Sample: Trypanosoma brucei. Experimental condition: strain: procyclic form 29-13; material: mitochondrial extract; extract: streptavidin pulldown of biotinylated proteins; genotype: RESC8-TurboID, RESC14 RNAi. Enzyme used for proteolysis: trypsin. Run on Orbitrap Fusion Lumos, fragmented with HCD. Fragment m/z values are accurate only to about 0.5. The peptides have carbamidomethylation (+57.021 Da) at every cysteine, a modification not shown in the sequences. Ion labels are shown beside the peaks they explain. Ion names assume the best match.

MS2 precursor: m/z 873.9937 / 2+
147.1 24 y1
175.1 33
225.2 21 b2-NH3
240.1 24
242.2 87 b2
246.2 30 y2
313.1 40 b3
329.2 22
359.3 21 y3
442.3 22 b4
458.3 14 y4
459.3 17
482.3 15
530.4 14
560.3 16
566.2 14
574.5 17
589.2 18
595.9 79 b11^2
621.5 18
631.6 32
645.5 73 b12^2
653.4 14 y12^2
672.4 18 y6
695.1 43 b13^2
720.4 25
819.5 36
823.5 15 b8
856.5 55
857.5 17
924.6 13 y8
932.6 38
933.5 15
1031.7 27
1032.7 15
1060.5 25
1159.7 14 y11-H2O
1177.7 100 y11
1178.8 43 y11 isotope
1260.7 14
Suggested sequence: LQAEKPGVHDDVVLVK
Reliability: 99%
Mods: none | Chemical formula: C78H131N21O24 | Share of listed intensity explained: 57% | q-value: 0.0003 | Protein: 2-oxoglutarate dehydrogenase subunit, putative (Tb11.47.0004, Q387A7) | Organism: Trypanosoma brucei | Neutral mass: 1745.973 Da | Order not fixed by the main ion series: L1-Q2, P6-V8, H9-D10